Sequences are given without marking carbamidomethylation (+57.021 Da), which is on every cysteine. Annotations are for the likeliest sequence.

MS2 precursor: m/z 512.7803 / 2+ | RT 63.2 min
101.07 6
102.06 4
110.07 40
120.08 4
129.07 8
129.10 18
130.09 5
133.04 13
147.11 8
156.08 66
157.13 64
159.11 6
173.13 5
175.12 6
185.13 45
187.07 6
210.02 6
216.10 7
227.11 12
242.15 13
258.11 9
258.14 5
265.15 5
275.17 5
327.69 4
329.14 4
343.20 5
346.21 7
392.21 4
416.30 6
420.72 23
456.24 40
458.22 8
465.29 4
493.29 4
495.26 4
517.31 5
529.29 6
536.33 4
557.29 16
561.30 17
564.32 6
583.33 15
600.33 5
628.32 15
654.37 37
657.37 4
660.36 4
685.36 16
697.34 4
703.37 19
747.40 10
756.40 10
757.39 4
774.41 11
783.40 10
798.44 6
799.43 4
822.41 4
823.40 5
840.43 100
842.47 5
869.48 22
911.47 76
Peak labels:
* 156.08 = y1
* 227.11 = y2
* 583.33 = y5
* 654.37 = y6
* 327.69 = y6²⁺
* 783.40 = y7
* 392.21 = y7²⁺
* 840.43 = y8
* 420.72 = y8²⁺
* 911.47 = y9
* 456.24 = y9²⁺
* 185.13 = b2
* 242.15 = b3
* 685.36 = b7
* 798.44 = b8
* 869.48 = b9
* 822.41 = y8-H2O
* 823.40 = y8-NH3
* 157.13 = a2
* 657.37 = a7
* 101.07 = int. AG-CO
* 129.07 = int. AG
* 187.07 = int. GE
* 258.11 = int. AGE
* 329.14 = int. AGEA
* 102.06 = immonium E
* 110.07 = immonium H
Candidate: IAGEASRLAH - confident
Molecular formula: C43H73N15O14
Calculated monoisotopic mass: 1023.5461 Da
Precursor mass error: -0.1 ppm
Measured neutral mass: 1023.546 Da
Stretches of unproven order: S6-R7

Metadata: Organism: Homo sapiens. Sample conditions: material: formalin-fixed paraffin-embedded tumor tissue; clinical group: diffuse large B-cell lymphoma; mixed: patient tumor and super-SILAC cell line standard; extract: tryptic peptides, strong anion exchange fractionation. Fragmentation method: HCD.